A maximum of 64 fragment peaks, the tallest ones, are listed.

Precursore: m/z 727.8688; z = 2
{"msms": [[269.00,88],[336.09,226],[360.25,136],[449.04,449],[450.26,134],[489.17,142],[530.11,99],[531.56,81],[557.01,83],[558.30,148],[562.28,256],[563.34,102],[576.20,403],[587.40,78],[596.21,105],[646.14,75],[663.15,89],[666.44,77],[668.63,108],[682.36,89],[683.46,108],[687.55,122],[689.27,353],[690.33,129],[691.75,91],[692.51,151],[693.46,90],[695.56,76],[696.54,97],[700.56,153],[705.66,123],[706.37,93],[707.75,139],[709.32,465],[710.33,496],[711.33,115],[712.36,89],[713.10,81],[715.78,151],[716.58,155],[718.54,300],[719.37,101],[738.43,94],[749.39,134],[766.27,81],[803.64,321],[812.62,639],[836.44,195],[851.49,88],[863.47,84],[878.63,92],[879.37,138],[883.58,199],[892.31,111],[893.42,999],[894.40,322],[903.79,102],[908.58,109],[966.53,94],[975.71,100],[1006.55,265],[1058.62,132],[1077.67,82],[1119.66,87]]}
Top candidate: [Carbamidomethyl]-YDLLGFLSEGAGR, 65%; else YD[Carbamidomethyl]LLGFLSEGAGR, 5%
The site of the modification is ambiguous.
Identified fragments (first sequence):
336.09: b2+
360.25: y4+
449.04: b3+
489.17: y5+
562.28: b4+
563.34: b4+ isotope
576.20: y6+
689.27: y7+
690.33: y7+ isotope
718.54: p-H2O++
766.27: b6+
836.44: y8+
879.37: b7+
893.42: y9+
894.40: y9+ isotope
966.53: b8+
1006.55: y10+
1119.66: y11+

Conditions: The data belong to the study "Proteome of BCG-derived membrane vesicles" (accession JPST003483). Organism(s): Mycobacterium tuberculosis variant bovis BCG. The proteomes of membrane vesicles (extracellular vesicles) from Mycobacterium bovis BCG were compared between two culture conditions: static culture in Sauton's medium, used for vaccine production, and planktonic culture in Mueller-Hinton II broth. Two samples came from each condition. Conditions of this sample: strain: BCG; material: membrane vesicles; extract: SDS-PAGE in-gel tryptic digest. Proteins were cut into peptides with trypsin. These spectra were measured on LTQ Orbitrap Velos Pro. Fragment masses are of low resolution, good to about 0.5 m/z.